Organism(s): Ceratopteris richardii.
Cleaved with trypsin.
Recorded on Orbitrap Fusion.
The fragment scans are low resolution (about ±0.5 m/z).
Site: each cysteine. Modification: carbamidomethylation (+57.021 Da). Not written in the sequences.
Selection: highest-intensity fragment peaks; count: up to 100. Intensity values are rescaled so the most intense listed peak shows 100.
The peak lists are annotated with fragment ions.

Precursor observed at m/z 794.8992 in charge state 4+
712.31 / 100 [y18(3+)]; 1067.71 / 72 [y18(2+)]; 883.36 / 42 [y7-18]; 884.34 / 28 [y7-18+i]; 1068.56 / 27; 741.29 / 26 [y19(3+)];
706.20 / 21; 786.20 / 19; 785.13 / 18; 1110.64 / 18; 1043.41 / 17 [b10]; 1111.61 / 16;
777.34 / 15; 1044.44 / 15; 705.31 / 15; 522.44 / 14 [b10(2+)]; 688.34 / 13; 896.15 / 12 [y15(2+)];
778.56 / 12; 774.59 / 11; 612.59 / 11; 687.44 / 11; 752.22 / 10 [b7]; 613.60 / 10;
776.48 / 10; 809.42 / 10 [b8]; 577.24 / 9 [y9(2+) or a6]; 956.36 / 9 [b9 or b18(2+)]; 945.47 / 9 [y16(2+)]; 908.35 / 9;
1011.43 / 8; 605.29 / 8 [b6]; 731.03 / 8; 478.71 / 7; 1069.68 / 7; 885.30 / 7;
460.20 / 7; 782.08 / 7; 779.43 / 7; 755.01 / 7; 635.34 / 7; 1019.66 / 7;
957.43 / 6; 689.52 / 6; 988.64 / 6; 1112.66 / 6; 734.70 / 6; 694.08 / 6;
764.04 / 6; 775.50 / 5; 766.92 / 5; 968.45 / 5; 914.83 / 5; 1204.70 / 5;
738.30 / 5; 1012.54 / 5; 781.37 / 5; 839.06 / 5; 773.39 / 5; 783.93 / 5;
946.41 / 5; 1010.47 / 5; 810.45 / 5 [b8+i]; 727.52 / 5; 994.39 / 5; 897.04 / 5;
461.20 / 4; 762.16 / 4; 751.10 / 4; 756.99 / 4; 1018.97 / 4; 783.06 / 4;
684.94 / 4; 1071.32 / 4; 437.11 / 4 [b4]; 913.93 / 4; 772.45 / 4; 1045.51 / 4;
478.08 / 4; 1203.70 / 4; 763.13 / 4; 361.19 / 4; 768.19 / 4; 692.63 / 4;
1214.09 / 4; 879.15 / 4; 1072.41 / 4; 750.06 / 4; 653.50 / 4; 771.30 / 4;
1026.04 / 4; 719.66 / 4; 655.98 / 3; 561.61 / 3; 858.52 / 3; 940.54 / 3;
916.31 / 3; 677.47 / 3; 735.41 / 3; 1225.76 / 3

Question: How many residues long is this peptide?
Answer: It has 28 residues.

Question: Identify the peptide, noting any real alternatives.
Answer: HEGIPAFGFSPM[+15.9949]VNTPVLLHDHNEFINK
Probability: 99%
Could also be: none in contention

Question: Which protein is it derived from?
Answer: N-acyl-aliphatic-L-amino acid amidohydrolase (KP509_15G005100, A0A8T2T0R0), residues 386 to 413.

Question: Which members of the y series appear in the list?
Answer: y15, y16, y18 and y19.

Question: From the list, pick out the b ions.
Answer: b4, b6, b7, b8 and b10.